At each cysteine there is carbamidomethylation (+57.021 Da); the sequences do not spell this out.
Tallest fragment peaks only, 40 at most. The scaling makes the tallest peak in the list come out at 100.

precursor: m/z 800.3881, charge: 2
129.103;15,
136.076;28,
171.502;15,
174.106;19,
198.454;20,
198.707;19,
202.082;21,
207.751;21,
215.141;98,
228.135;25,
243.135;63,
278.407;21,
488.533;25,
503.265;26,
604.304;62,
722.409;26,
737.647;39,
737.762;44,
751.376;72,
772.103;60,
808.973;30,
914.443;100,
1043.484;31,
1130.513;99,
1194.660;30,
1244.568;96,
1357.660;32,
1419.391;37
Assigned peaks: 503.27 [y4+], 604.30 [y5+], 751.38 [y6+], 914.44 [y7+], 1043.48 [y8+], 1130.51 [y9+], 1244.57 [y10+], 1357.66 [y11+], 243.14 [b2+], 215.14 [a2+], 202.08 [int. NS], 228.14 [int. IN], 136.08 [imm. Y]
Likeliest peptide: EIINSEYFTAEQR (low, 50%) / ELINSEYFTAEQR (low, 50%)
Mass alone cannot separate the I and L versions.
Measured neutral mass: 1598.762 Da

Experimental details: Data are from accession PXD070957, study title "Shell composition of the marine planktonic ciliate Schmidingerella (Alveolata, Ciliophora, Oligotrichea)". Experimental condition: organism: Schmidingerella; strain: SPMC 176; material: shells; medium: artificial seawater with f/2 medium, fed Heterocapsa triquetra and Isochrysis galbana; extract: proteinase K then trypsin digest. Proteolysis was carried out with trypsin. MS instrument: Q Exactive | fragmentation: HCD.